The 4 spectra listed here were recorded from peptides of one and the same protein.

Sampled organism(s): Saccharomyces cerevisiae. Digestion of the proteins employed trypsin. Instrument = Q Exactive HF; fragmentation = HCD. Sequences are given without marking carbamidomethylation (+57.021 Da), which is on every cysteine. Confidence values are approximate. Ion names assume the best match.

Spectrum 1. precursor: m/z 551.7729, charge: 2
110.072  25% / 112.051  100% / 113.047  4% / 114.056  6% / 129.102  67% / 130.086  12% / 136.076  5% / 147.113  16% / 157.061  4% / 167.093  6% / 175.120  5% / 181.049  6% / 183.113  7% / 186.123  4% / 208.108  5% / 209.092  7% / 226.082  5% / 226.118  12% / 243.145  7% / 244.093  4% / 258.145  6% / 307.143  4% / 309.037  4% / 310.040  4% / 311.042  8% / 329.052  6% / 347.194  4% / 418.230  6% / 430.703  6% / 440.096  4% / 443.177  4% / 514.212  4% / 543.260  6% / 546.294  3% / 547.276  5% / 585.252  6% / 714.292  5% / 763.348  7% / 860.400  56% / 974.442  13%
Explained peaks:
m/z 129.102: y(1)-H2O
m/z 130.086: y(1)-NH3
m/z 147.113: y(1)
m/z 226.118: b(2)-NH3
m/z 243.145: b(2)
m/z 258.145: y(2)-H2O
m/z 347.194: y(3)
m/z 418.230: y(4)
m/z 430.703: y(8)++
m/z 443.177: internal PSEE
m/z 514.212: internal PSEEA
m/z 543.260: parent-NH3++
m/z 547.276: y(5)
m/z 585.252: internal PSEEAA
m/z 763.348: y(7)
m/z 860.400: y(8)
m/z 974.442: y(9)
Likeliest peptide: KNPSEEAAEK
Conf.: firm

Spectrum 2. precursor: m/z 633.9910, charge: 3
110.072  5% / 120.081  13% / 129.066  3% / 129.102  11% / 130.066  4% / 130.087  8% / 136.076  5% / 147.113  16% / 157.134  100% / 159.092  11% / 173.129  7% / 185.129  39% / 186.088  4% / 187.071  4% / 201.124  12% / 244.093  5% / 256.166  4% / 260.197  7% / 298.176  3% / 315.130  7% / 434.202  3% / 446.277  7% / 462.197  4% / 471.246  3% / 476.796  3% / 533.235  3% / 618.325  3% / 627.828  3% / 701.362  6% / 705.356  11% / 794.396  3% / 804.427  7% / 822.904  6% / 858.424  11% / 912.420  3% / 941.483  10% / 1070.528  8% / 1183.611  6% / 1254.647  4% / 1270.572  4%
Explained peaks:
m/z 110.072: immonium H
m/z 120.081: immonium F
m/z 129.066: internal AG
m/z 129.102: y(1)-H2O
m/z 130.087: y(1)-NH3
m/z 147.113: y(1)
m/z 157.134: a(2)
m/z 159.092: immonium W
m/z 185.129: b(2)
m/z 186.088: internal AGG
m/z 187.071: internal GE
m/z 244.093: internal GGE
m/z 256.166: b(3)
m/z 260.197: y(2)
m/z 315.130: internal AGGE
m/z 446.277: y(3)
m/z 471.246: y(8)++
m/z 618.325: y(5)
m/z 627.828: y(11)++
m/z 701.362: y(12)++
m/z 705.356: y(6)
m/z 794.396: y(14)++
m/z 804.427: y(7)
m/z 822.904: y(15)++
m/z 858.424: y(16)++
m/z 941.483: y(8)
m/z 1070.528: y(9)
m/z 1183.611: y(10)
m/z 1254.647: y(11)
Likeliest peptide: AIAGGEFALEHVSGDWLK
Conf.: firm

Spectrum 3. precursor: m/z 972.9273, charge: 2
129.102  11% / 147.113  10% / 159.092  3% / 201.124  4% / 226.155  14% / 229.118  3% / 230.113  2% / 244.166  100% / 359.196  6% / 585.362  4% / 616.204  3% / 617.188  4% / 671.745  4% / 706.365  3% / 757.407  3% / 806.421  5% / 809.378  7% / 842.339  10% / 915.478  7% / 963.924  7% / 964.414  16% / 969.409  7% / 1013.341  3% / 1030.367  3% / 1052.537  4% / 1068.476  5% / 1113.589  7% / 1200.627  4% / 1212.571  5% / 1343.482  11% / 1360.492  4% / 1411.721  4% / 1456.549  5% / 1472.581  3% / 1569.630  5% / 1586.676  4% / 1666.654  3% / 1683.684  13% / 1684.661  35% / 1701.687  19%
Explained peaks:
m/z 129.102: y(1)-H2O
m/z 147.113: y(1)
m/z 201.124: internal DI-CO
m/z 226.155: y(2)-H2O
m/z 229.118: internal DI
m/z 230.113: b(2)
m/z 244.166: y(2)
m/z 359.196: y(3)
m/z 585.362: y(5)
m/z 616.204: b(5)-H2O
m/z 617.188: b(5)-NH3
m/z 671.745: b(12)-H2O++
m/z 757.407: y(7)
m/z 842.339: b(15)-H2O++
m/z 915.478: y(9)
m/z 963.924: parent-H2O++
m/z 964.414: parent-NH3++
m/z 1013.341: b(8)-NH3
m/z 1030.367: b(8)
m/z 1052.537: y(10)
m/z 1212.571: y(11)
m/z 1360.492: b(12)
m/z 1456.549: b(13)-NH3
m/z 1569.630: b(14)-NH3
m/z 1586.676: b(14)
m/z 1683.684: b(15)-H2O
m/z 1684.661: b(15)-NH3
m/z 1701.687: b(15)
Likeliest peptide: QTECDVCHGTGDIIDPK
Conf.: firm

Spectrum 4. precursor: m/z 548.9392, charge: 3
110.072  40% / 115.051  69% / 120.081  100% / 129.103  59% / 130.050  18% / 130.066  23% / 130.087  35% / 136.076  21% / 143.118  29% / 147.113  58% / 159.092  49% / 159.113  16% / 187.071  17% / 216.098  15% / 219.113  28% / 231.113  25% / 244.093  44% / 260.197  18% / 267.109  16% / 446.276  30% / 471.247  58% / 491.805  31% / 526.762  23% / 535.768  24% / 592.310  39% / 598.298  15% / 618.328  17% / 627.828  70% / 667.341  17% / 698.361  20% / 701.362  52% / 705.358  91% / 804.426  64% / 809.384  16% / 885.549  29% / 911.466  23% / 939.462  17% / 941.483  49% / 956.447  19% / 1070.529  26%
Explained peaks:
m/z 110.072: immonium H
m/z 115.051: b(2)
m/z 120.081: immonium F
m/z 129.103: y(1)-H2O
m/z 130.087: y(1)-NH3
m/z 147.113: y(1)
m/z 159.092: immonium W
m/z 187.071: internal GE
m/z 216.098: a(3)
m/z 219.113: internal FA
m/z 244.093: b(3)
m/z 260.197: y(2)
m/z 267.109: internal EH
m/z 446.276: y(3)
m/z 471.247: y(8)++
m/z 526.762: y(9)-H2O++
m/z 535.768: y(9)++
m/z 592.310: y(10)++
m/z 618.328: y(5)
m/z 627.828: y(11)++
m/z 701.362: y(12)++
m/z 705.358: y(6)
m/z 804.426: y(7)
m/z 941.483: y(8)
m/z 1070.529: y(9)
Likeliest peptide: GGEFALEHVSGDWLK
Conf.: firm

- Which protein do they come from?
  Mitochondrial protein import protein MAS5 (YDJ1, P25491).

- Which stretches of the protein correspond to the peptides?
  KNPSEEAAEK (37-46), QTECDVCHGTGDIIDPK (182-198), AIAGGEFALEHVSGDWLK (277-294), GGEFALEHVSGDWLK (280-294).

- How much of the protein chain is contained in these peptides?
  11%, that is 45 of 409 residues.